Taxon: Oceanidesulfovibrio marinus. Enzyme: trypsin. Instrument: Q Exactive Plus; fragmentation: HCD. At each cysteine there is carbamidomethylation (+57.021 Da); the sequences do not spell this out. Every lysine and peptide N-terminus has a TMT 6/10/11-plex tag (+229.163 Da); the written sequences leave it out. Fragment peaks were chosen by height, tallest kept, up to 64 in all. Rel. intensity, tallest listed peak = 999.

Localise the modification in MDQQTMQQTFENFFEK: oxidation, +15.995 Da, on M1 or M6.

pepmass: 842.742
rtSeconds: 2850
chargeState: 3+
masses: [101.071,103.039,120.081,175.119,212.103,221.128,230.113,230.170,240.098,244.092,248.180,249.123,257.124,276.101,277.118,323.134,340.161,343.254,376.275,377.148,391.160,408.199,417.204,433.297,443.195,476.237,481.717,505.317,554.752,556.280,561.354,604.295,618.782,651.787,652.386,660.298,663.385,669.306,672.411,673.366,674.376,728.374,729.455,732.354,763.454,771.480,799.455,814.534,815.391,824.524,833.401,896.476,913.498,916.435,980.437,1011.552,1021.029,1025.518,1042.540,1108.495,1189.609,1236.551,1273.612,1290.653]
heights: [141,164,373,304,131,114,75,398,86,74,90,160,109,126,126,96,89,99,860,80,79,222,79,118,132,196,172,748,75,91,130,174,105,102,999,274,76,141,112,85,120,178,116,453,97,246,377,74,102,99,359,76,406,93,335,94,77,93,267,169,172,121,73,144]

Putting the modification on M6 matches b_2 at 476.237, b_4 at 732.354 and b_5 at 833.401; putting it on M1 does not. The site turns out to be M6: MDQQTM(ox)QQTFENFFEK.

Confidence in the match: high
Ions assigned:
- imm(Q), 101.071
- imm(F), 120.081
- int(QT-H2O), 212.103
- int(TF-CO), 221.128
- int(QT), 230.113
- tag ion, 230.170
- int(DQ), 244.092
- int(TF), 249.123
- int(QQ), 257.124
- int(M(ox)Q), 276.101
- int(FE), 277.118
- y_1, 376.275
- int(QTM(ox)), 377.148
- int(FEN), 391.160
- b_2, 476.237
- y_2, 505.317
- b_3, 604.295
- y_3, 652.386
- b_4, 732.354
- y_4, 799.455
- b_5-H2O, 815.391
- b_5, 833.401
- y_5-NH3, 896.476
- y_5, 913.498
- b_6-CH4SO, 916.435
- b_6, 980.437
- y_6-NH3, 1025.518
- y_6, 1042.540
- b_7, 1108.495
- y_7, 1189.609
- b_8, 1236.551
- y_8, 1290.653